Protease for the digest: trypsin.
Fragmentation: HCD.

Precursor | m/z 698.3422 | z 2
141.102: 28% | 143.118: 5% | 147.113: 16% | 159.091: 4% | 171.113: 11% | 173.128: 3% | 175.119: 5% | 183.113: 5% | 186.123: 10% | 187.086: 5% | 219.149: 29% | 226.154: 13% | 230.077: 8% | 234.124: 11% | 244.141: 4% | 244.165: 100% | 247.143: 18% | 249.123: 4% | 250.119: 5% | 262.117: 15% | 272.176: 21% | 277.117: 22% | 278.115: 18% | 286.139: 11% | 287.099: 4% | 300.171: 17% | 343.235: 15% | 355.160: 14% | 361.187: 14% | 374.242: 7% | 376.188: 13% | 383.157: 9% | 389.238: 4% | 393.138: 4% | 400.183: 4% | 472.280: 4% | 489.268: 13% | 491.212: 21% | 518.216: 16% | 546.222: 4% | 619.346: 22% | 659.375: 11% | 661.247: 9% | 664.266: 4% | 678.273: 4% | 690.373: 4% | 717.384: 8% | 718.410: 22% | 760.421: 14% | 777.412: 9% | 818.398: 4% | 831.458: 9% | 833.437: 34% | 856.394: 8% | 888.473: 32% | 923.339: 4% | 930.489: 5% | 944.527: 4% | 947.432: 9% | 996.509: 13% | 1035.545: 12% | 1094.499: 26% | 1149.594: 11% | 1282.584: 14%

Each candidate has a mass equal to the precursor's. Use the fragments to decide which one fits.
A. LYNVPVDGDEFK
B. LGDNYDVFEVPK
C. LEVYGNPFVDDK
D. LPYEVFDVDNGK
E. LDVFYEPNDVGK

Option B: LGDNYDVFEVPK.

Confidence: 0.99
Peak identities: 147.113: y1 | 244.165: y2 | 343.235: y3 | 472.280: y4 | 619.346: y5 | 718.410: y6 | 833.437: y7 | 996.509: y8 | 1282.584: y11 | 171.113: b2 | 286.139: b3 | 400.183: b4 | 678.273: b6 | 226.154: y2-H2O | 383.157: b4-NH3 | 546.222: b5-NH3 | 661.247: b6-NH3 | 143.118: a2 | 287.099: int GDN | 376.188: int VFE | 393.138: int DNY | 491.212: int DVFE
Probably mixed in: VFNFGATGIDNIK (2+), giving 247.143: b2 | 361.187: b3 | 374.242: y3 | 489.268: y4 | 659.375: y6 | 760.421: y7 | 831.458: y8 | 888.473: y9 | 1035.545: y10 | 1149.594: y11